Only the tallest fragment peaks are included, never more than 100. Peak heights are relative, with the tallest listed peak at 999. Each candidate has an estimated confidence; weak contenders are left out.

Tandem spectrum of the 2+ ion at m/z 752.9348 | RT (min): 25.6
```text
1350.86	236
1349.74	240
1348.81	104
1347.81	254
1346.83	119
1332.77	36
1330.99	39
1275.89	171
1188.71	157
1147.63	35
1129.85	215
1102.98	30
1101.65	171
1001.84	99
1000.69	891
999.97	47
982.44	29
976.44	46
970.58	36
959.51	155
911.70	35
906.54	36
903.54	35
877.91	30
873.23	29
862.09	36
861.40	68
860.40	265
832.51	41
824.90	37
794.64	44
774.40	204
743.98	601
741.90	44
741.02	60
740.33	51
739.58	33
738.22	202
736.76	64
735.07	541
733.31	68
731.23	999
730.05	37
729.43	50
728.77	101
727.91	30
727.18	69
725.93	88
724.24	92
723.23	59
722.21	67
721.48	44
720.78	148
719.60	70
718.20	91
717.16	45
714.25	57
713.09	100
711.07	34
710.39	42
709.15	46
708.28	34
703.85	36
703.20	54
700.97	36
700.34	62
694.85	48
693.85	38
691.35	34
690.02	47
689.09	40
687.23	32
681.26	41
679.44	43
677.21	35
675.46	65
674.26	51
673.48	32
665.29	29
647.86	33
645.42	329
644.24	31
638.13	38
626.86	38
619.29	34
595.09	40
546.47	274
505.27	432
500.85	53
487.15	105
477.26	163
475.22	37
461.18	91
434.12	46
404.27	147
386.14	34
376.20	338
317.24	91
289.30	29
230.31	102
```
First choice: [TMT6plex]-SSTPEEVK[Acetyl]K[TMT6plex] (prob. 0.99)
Modified residues: a TMT 6/10/11-plex tag on the N-terminus, acetylation on K8 and a TMT 6/10/11-plex tag on K9; Molecular formula: C60[13C]8H115N13[15N]2O22; Precursor mass error: +0.0 ppm; Share of listed intensity explained: 51%; Bond coverage: 7 of 8; Source protein: Cofilin-1 (CFL1, P23528); Position in protein: 23-31; Taxon: Homo sapiens
Explained peaks:
a1	289.30
b1	317.24
y1 or a2	376.20
b2-H2O	386.14
b2	404.27
a3	477.26
b3-H2O	487.15
y6^2+	500.85
b3	505.27
y2	546.47
y3	645.42
b5	731.23
prec-H2O^2+	743.98
y4	774.40
b6	860.40
b6 M+1	861.40
y5	903.54
b7	959.51
y6	1000.69
y6 M+1	1001.84
y7	1101.65
y8	1188.71

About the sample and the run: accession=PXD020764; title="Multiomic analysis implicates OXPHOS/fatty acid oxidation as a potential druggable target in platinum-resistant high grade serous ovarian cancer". The analysed material came from Homo sapiens. The protease used was trypsin. Acquisition details: instrument Orbitrap Fusion, fragmentation CID. Fragment m/z values are accurate only to about 0.5.